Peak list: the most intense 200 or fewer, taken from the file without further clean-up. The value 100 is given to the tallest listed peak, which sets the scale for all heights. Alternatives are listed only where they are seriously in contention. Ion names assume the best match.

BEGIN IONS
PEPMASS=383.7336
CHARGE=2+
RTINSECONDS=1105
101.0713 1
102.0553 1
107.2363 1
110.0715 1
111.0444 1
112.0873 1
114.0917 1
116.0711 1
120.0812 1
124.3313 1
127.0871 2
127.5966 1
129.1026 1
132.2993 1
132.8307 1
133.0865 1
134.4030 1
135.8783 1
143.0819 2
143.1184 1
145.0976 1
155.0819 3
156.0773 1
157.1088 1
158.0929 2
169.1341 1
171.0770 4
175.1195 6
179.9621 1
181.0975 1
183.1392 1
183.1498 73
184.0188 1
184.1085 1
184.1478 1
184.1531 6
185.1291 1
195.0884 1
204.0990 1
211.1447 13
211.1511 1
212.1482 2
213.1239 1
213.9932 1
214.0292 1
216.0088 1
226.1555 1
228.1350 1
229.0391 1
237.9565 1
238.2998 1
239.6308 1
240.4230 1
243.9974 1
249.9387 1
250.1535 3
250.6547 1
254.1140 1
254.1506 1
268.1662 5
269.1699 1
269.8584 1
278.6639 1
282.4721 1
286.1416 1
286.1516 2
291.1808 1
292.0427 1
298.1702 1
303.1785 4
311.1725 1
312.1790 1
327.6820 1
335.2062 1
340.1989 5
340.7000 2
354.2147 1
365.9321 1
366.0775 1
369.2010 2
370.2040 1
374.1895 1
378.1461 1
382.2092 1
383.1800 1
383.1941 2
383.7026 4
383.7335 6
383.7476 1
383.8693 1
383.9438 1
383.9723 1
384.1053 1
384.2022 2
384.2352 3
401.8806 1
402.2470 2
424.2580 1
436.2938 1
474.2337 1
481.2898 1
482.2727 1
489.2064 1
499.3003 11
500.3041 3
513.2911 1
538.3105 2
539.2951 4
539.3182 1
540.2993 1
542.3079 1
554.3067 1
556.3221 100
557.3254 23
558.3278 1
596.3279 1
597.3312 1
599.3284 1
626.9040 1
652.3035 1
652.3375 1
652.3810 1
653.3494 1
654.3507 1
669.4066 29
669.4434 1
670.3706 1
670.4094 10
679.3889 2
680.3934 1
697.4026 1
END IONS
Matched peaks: 175.1195 (y1 +R); 303.1785 (y3 +GA); 402.2470 (y4 +V); 499.3003 (y5 +P); 250.1535 (y5++); 556.3221 (y6 +G); 278.6639 (y6++); 669.4066 (y7 +I); 335.2062 (y7++); 211.1447 (b2 +PI); 268.1662 (b3 +G); 157.1088 (y1-H2O); 158.0929 (y1-NH3); 286.1516 (y3-NH3); 384.2352 (y4-H2O); 482.2727 (y5-NH3); 539.2951 (y6-NH3); 652.3810 (y7-NH3); 183.1498 (a2); 383.7335 (prec++); 127.0871 (internal-GP-CO); 155.0819 (internal-GP); 228.1350 (internal-VGA); 254.1506 (internal-GPV); 311.1725 (internal-GPVG); 112.0873 (immonium R-NH3); 212.1482 (b2 isotope); 250.6547 (y5++ isotope); 269.1699 (b3 isotope); 500.3041 (y5 isotope); 540.2993 (y6-NH3 isotope); 557.3254 (y6 isotope); 558.3278 (y6 2nd isotope); 670.4094 (y7 isotope)
Possible identities:
- PIGPVGAR, high
Chemical formula: C34H59N11O9; Calculated monoisotopic mass: 765.4497 Da; Backbone bonds with an ion: 6 of 7; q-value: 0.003; Measured neutral mass: 765.453 Da

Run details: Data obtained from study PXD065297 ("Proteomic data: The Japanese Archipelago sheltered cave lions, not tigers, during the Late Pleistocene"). Large felid subfossils from the Japanese Archipelago, long assumed to be tigers, were examined by ancient DNA, palaeoproteomics and radiocarbon dating to resolve their identity. Palaeoproteomics checked ancient bone peptides for lion- or tiger-diagnostic variants, using reference proteomes generated from bones of a modern museum lion and tiger; these runs are the modern reference specimens. Sample details: organism: Panthera leo; material: bone; setting: modern museum specimen; extract: ammonium bicarbonate extraction, trypsin digestion. Enzyme used for proteolysis: trypsin. Which instrument and fragmentation? Orbitrap Exploris 480 and HCD.